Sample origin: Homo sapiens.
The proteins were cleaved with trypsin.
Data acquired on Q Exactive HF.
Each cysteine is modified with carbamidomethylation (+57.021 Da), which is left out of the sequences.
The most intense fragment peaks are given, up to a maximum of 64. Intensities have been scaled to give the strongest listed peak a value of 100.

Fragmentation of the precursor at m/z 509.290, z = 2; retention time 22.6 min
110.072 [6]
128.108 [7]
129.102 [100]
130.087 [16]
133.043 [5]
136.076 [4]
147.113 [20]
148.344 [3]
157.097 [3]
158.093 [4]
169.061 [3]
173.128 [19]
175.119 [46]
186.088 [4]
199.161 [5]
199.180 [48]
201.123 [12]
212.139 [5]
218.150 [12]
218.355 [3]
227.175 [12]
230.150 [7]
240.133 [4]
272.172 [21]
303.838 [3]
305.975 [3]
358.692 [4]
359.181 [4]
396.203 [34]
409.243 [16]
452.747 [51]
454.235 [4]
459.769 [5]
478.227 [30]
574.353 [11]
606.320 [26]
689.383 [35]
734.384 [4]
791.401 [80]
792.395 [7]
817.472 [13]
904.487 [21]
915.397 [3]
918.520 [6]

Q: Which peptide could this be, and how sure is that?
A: ILGQKSTDR - 0.99

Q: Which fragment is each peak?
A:
y7	791.401
y8++	452.747
a2	199.180
y1	175.119
y7++	396.203
y4	478.227
y5	606.320
y8	904.487
b2	227.175
internal GQ	186.088
y6-H2O++	358.692
y6-NH3++	359.181
y6	734.384
y1-NH3	158.093

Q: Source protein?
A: Dihydrolipoyl dehydrogenase, mitochondrial (DLD, P09622), residues 441 to 449.